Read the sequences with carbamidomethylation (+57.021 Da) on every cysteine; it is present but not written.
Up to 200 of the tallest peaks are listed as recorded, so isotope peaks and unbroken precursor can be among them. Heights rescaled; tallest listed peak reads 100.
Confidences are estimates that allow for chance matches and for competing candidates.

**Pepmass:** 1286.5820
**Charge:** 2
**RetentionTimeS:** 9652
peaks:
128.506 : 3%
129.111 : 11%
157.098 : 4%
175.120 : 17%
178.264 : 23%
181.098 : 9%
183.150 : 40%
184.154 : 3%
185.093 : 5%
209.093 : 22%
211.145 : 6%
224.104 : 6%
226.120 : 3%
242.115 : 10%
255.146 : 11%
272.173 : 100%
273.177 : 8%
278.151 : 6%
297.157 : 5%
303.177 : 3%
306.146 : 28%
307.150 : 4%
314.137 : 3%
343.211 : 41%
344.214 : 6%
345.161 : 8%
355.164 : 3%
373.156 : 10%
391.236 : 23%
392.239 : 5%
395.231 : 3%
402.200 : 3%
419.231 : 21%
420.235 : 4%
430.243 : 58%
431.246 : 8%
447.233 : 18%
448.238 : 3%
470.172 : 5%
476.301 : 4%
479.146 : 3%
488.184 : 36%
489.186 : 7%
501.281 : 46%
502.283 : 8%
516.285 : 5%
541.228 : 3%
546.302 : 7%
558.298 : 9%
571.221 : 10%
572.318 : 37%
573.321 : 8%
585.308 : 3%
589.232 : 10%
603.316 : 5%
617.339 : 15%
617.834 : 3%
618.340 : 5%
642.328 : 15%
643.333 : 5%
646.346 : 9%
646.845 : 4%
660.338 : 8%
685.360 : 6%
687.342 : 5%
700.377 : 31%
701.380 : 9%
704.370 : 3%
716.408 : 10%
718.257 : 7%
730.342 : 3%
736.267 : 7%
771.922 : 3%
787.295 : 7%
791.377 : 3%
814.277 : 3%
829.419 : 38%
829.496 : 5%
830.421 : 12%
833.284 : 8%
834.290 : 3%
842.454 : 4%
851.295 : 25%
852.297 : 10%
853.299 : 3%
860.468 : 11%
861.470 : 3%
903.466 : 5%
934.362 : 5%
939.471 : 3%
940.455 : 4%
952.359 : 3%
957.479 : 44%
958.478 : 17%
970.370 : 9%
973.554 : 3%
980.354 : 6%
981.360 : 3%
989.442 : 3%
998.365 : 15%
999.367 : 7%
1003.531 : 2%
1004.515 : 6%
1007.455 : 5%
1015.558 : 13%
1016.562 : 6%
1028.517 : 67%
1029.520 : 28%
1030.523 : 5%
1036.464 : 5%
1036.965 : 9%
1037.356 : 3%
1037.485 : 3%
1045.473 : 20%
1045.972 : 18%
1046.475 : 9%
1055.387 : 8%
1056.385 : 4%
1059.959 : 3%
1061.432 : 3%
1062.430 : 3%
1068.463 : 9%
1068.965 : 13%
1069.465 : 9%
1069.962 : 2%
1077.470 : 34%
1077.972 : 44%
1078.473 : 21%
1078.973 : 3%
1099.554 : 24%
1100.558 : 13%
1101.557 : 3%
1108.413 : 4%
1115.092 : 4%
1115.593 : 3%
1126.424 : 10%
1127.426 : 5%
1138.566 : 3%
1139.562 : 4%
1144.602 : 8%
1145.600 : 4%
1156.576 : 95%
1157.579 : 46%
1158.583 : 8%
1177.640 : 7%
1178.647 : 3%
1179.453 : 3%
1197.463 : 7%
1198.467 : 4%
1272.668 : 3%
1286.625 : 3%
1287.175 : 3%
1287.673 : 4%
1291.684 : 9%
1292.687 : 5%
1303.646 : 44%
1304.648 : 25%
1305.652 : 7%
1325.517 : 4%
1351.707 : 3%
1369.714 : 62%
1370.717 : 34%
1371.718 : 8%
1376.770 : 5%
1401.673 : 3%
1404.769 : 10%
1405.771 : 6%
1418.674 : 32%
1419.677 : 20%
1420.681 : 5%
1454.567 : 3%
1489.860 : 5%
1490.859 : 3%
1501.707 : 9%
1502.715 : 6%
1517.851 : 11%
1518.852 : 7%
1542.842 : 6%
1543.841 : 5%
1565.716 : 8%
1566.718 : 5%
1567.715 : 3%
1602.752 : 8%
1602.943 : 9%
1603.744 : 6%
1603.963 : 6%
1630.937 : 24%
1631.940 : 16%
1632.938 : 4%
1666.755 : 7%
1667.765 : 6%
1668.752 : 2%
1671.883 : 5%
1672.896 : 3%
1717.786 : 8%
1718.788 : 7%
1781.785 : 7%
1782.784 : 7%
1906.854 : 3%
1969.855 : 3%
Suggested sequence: (pyro)-QPPLPSGMDTM(ox)DFGAAQEQAASAPR [99%]
Elemental formula: C108H166N30O39S2
Monoisotopic mass: 2571.1370 Da
Mass error: +4.8 ppm
Bond coverage: 23 of 24
Observed mass: 2571.149 Da
Order not shown by the fragments: Q1-P2
Assigned peaks: 157.098 is internal PS-CO, 175.120 is y1, 181.098 is a2, 183.150 is internal PL-CO, 184.154 is internal PL-CO isotope, 185.093 is internal PS, 209.093 is b2, 211.145 is internal PL, 224.104 is internal PSG-H2O, 242.115 is internal PSG, 255.146 is y2-NH3, 272.173 is y2, 273.177 is y2 isotope, 278.151 is a3, 306.146 is b3, 307.150 is b3 isotope, 343.211 is y3, 344.214 is y3 isotope, 373.156 is internal PSGM, 391.236 is a4, 392.239 is a4 isotope, 395.231 is internal PLPS, 402.200 is b4-NH3, 419.231 is b4, 420.235 is b4 isotope, 430.243 is y4, 431.246 is y4 isotope, 479.146 is internal DTM(ox)D, 488.184 is internal PSGMD, 489.186 is internal PSGMD isotope, 501.281 is y5, 502.283 is y5 isotope, 516.285 is b5, 572.318 is y6, 573.321 is y6 isotope, 585.308 is b6-H2O, 589.232 is internal PSGMDT, 603.316 is b6, 642.328 is b7-H2O, 643.333 is b7-H2O isotope, 660.338 is b7, 700.377 is y7, 701.380 is y7 isotope, 791.377 is b8, 829.419 is y8, 830.421 is y8 isotope, 939.471 is y9-H2O, 940.455 is y9-NH3, 957.479 is y9, 958.478 is y9 isotope, 989.442 is b10-H2O, 1007.455 is b10, 1028.517 is y10, 1029.520 is y10 isotope, 1030.523 is y10 2nd isotope, 1045.473 is y21-CH4SO++, 1045.972 is y21-CH4SO++ isotope, 1046.475 is y21-CH4SO++ 2nd isotope, 1068.463 is y21-H2O++, 1068.965 is y21-H2O++ isotope, 1069.465 is y21-H2O++ 2nd isotope, 1069.962 is y21-H2O++ 3rd isotope, 1077.470 is y21++, 1077.972 is y21++ isotope, 1078.473 is y21++ 2nd isotope, 1078.973 is y21++ 3rd isotope, 1099.554 is y11, 1100.558 is y11 isotope, 1101.557 is y11 2nd isotope, 1138.566 is y12-H2O, 1156.576 is y12, 1157.579 is y12 isotope, 1158.583 is y12 2nd isotope, 1303.646 is y13, 1304.648 is y13 isotope, 1305.652 is y13 2nd isotope, 1418.674 is y14, 1419.677 is y14 isotope, 1420.681 is y14 2nd isotope, 1501.707 is y15-CH4SO, 1502.715 is y15-CH4SO isotope, 1565.716 is y15, 1566.718 is y15 isotope, 1567.715 is y15 2nd isotope, 1602.752 is y16-CH4SO, 1603.744 is y16-CH4SO isotope, 1666.755 is y16, 1667.765 is y16 isotope, 1717.786 is y17-CH4SO, 1718.788 is y17-CH4SO isotope, 1781.785 is y17, 1782.784 is y17 isotope, 1969.855 is y19

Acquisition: The sample derives from Rhizobium etli CFN 42. The sample: strain: CFN42; material: bacteroids from root nodules; setting: symbiosis with Phaseolus vulgaris; time: 18 days post-inoculation. For digestion, trypsin was used. The peptide ions were fragmented by HCD; the mass spectrometer was LTQ.